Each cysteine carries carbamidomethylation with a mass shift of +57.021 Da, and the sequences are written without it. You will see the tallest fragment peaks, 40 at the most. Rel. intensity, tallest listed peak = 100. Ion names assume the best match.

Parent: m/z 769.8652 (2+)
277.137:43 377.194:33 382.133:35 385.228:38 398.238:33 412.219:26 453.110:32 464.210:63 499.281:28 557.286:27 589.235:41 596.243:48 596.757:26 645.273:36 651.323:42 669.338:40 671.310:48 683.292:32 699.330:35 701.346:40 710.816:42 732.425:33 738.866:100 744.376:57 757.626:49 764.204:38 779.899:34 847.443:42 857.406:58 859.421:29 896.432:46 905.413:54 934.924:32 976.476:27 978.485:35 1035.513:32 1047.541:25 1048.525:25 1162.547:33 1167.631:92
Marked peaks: 847.44 is y7 | 732.43 is y6 | 1162.55 is b10 | 976.48 is y8 | 1047.54 is y9
Likeliest peptide: M[Oxidation]KSEAEDILETEK (0.90)
Formula: C63H107N15O27S
Monoisotopic mass: 1537.7182 Da
Mass error: -1.5 ppm
From protein: Plasminogen receptor (KT) (Plgrkt, Q9D3P8)
Taxon: Mus musculus
Residues the ladder does not order: M1-E4, I8-E10, T11-K13

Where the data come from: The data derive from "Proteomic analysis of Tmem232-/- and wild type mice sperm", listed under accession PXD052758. Source species: Mus musculus. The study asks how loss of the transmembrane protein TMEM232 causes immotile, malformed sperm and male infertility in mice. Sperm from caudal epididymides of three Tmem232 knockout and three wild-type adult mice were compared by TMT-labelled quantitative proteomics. Sample details: material: sperm from caudal epididymis; time: 8 weeks old; multiplexed genotypes: Tmem232 knockout and wild type. enzyme=trypsin. MS/MS acquired on timsTOF Pro. Fragments with a clear isotope pattern were recalculated as singly charged ions.